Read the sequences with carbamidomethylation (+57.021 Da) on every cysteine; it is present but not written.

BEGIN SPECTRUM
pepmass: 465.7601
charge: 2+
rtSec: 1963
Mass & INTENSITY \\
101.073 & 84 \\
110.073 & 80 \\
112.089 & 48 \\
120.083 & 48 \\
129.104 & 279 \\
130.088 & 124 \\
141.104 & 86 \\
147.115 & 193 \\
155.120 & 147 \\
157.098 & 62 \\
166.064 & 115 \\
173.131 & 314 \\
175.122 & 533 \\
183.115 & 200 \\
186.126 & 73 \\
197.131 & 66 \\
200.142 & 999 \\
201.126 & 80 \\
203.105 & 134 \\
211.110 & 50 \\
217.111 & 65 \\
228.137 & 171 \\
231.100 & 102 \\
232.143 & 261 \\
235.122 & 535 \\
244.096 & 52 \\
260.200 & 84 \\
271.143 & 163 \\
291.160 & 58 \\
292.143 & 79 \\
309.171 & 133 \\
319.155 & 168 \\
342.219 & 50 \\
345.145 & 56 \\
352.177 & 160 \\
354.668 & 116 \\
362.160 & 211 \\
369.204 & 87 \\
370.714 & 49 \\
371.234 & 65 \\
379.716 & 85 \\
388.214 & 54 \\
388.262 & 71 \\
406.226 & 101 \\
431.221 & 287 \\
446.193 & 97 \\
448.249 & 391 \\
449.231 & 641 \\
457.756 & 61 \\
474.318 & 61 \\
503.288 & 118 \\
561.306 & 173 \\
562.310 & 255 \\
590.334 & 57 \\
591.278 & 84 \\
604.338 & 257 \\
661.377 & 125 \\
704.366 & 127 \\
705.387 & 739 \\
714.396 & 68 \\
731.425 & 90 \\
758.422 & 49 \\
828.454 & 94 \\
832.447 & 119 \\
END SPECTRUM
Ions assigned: 175.122 = y_1 +R, 561.306 = y_5, 157.098 = b_2 +VG, 271.143 = b_3 +N, 129.104 = a_2
Putative IDs: {"VGNVLSADR": "probable"}
Mods: none
Bond coverage: 4 of 8
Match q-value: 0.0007
From protein: Purine nucleoside phosphorylase DeoD-type (deoD, A0AAW9K0Y2)
Neutral mass: 929.506 Da
Order taken from the database: V1-G2, L5-D8

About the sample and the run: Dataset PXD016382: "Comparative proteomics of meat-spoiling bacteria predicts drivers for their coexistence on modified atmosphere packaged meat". Proteins were subjected to digestion with trypsin. Fragmentation by HCD; spectra measured on Q Exactive HF-X.